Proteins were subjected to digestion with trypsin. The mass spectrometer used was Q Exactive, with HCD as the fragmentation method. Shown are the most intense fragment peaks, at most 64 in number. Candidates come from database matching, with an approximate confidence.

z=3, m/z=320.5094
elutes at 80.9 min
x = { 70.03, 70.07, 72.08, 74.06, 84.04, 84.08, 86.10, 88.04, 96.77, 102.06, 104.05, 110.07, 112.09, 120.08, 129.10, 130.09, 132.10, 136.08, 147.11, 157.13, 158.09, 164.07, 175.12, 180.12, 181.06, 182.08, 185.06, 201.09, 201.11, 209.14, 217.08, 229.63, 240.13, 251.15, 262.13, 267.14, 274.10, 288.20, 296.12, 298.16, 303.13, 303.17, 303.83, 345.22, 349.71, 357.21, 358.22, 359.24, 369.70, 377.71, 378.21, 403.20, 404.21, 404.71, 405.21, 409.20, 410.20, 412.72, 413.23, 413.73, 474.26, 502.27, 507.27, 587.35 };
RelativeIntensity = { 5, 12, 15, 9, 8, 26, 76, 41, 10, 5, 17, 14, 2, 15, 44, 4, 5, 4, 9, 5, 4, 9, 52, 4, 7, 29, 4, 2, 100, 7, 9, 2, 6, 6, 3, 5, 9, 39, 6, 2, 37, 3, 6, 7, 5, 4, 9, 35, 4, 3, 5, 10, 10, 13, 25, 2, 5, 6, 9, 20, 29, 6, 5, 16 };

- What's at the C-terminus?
  Arginine, symbol R.

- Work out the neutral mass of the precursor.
  958.506 Da, from (m/z − 1.00728) × 3.

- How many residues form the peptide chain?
  Length: 8 residues.

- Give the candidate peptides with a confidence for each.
  DEKLDAIR
Conf.: 0.99
Could also be: nothing close

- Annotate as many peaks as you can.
  175.12 y1 +R, 288.20 y2 +I, 359.24 y3 +A, 180.12 y3(2+), 474.26 y4 +D, 587.35 y5 +L, 358.22 y6(2+) +K, 158.09 y1-17, 349.71 y6-17(2+), 88.04 a1, 217.08 a2, 357.21 KLD internal, 84.04 immonium E-18, 84.08 immonium K-17, 86.10 immonium L/I, 102.06 immonium E, 112.09 immonium R-17

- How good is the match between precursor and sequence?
  The computed m/z is 320.5101; the error is therefore -2.1 ppm.

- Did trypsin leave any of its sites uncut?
  1 missed, following K3.

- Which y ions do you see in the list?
  y1, y2, y3, y4, y5 and y6.

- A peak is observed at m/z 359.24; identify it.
  Identity of m/z 359.24: y3 - the last 3 residues (AIR), charge 1+.